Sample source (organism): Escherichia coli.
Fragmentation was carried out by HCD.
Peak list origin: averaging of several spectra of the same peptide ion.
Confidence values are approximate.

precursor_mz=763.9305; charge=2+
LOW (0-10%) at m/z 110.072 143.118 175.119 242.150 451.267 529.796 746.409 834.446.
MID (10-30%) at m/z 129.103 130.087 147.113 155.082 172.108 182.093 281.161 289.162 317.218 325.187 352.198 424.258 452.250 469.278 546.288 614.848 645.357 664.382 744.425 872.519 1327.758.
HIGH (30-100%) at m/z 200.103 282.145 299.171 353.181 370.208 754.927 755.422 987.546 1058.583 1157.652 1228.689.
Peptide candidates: {"QAVAVAN(deam)KVVNDGIK": "99%"}
Monoisotopic mass: 1525.8464 Da; Bonds covered: 11 of 14; Protein: Leu/Ile/Val-binding protein (livJ, P0AD96); Position in protein: 80-94; Species: Escherichia coli; Order not shown by the fragments: Q1-A2, N11-D12, G13-I14
Interpreted peaks: [(129.103, "y1-H2O"), (130.087, "y1-NH3"), (147.113, "y1"), (172.108, "a2"), (182.093, "b2-H2O"), (200.103, "b2"), (242.150, "AVA internal"), (281.161, "b3-H2O"), (282.145, "b3-NH3"), (299.171, "b3"), (317.218, "y3"), (352.198, "b4-H2O"), (353.181, "b4-NH3"), (370.208, "b4"), (451.267, "b5-H2O"), (452.250, "b5-NH3"), (469.278, "b5"), (529.796, "y10++"), (546.288, "y5"), (614.848, "y12++"), (645.357, "y6"), (664.382, "y13++"), (744.425, "y7"), (754.927, "p-H2O++"), (755.422, "p-NH3++"), (872.519, "y8"), (987.546, "y9"), (1058.583, "y10"), (1157.652, "y11"), (1228.689, "y12"), (1327.758, "y13")]